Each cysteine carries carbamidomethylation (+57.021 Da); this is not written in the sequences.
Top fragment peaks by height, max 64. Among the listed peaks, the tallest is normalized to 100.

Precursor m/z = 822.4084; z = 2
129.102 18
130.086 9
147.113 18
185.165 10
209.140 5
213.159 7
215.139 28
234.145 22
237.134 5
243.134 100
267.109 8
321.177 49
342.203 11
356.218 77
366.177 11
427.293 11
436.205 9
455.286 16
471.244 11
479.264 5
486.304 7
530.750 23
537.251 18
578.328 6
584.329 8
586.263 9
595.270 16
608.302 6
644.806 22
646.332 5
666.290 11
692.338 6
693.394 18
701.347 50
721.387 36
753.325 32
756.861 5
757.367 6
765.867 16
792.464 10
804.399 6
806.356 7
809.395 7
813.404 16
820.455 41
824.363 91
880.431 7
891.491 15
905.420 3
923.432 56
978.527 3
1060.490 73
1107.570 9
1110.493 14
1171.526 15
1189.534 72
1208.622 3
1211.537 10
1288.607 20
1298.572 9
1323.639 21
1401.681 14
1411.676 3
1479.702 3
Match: LELVEHVASETDSSK (99%)
Modified residues: none
Chemical formula: C69H114N18O28
Calculated monoisotopic mass: 1642.8050 Da
Mass error: -1.7 ppm
Explained intensity: 94%
Bonds covered: 14 of 14
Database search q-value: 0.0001
Protein match: HU family DNA-binding protein (EHO51_09865, A0A3G8M744)
Position in protein: 4-18
Observed mass: 1642.802 Da
Marked peaks: 129.102 = y1-H2O+, 130.086 = y1-NH3+, 147.113 = y1+, 185.165 = int(LV-CO), 209.140 = int(HV-CO), 213.159 = int(LV), 215.139 = a2+, 234.145 = y2+, 237.134 = int(HV), 243.134 = b2+, 267.109 = int(EH), 321.177 = y3+, 342.203 = int(ELV), 356.218 = b3+, 366.177 = int(VEH), 427.293 = a4+, 436.205 = y4+, 455.286 = b4+, 471.244 = int(ELVE), 479.264 = int(LVEH), 530.750 = y10++, 537.251 = y5+, 584.329 = b5+, 586.263 = y11-H2O++, 595.270 = y11++, 644.806 = y12++, 666.290 = y6+, 692.338 = y13-H2O++, 693.394 = a6+, 701.347 = y13++, 721.387 = b6+, 753.325 = y7+, 756.861 = y14-H2O++, 757.367 = y14-H2O++ isotope, 765.867 = y14++, 792.464 = a7+, 806.356 = y8-H2O+, 813.404 = precursor-H2O++, 820.455 = b7+, 824.363 = y8+, 891.491 = b8+, 905.420 = y9-H2O+, 923.432 = y9+, 978.527 = b9+, 1060.490 = y10+, 1107.570 = b10+, 1171.526 = y11-H2O+, 1189.534 = y11+, 1208.622 = b11+, 1288.607 = y12+, 1323.639 = b12+, 1401.681 = y13+, 1479.702 = b14-H2O+

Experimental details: The sample was taken from Methylocystis hydrogenophila. Proteolysis: trypsin. Mass spectrometer used: Q Exactive.